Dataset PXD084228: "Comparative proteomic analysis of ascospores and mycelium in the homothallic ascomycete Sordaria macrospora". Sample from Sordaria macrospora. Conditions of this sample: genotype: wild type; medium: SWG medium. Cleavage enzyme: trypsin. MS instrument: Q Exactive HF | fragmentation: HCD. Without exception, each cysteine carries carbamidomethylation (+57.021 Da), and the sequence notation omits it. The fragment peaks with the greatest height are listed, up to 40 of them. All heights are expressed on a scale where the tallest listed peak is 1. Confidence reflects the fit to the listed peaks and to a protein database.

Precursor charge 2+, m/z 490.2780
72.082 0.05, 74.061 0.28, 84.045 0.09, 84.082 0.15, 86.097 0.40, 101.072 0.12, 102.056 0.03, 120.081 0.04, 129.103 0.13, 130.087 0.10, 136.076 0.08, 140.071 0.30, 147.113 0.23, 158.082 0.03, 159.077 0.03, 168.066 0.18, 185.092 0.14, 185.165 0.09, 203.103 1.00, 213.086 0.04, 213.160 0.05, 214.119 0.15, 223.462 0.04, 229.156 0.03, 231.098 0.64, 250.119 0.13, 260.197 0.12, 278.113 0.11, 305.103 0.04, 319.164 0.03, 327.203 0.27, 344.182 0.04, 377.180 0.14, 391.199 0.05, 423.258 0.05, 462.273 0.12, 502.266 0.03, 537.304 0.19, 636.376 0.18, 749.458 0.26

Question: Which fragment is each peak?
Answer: 203.10 -> a2, 231.10 -> b2, 86.10 -> Imm-L/I, 74.06 -> a1, 327.20 -> LVN internal, 749.46 -> y6, 147.11 -> y1, 537.30 -> y4, 636.38 -> y5, 84.08 -> Imm-K-NH3, 214.12 -> VN internal, 377.18 -> VNY internal, 129.10 -> y1-H2O, 250.12 -> NY-CO internal, 260.20 -> y2, 278.11 -> NY internal, 130.09 -> y1-NH3, 84.05 -> Imm-E-H2O, 185.17 -> LV-CO internal, 136.08 -> Imm-Y, 391.20 -> NYI internal, 423.26 -> y3, 72.08 -> Imm-V, 213.16 -> LV internal, 213.09 -> b2-H2O, 344.18 -> b3, 102.06 -> Imm-E

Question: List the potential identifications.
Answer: {"TELVNYIK": 0.99}

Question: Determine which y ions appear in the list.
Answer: y1, y2, y3, y4, y5 and y6.

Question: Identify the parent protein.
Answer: mitochondrial processing peptidase (SMACR_05811, A0A8S8ZMY7), residues 142 to 149.

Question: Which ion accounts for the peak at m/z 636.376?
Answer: The m/z 636.376 peak is y5, meaning the last 5 residues (VNYIK), charge 1+.

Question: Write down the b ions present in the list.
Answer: b2 and b3.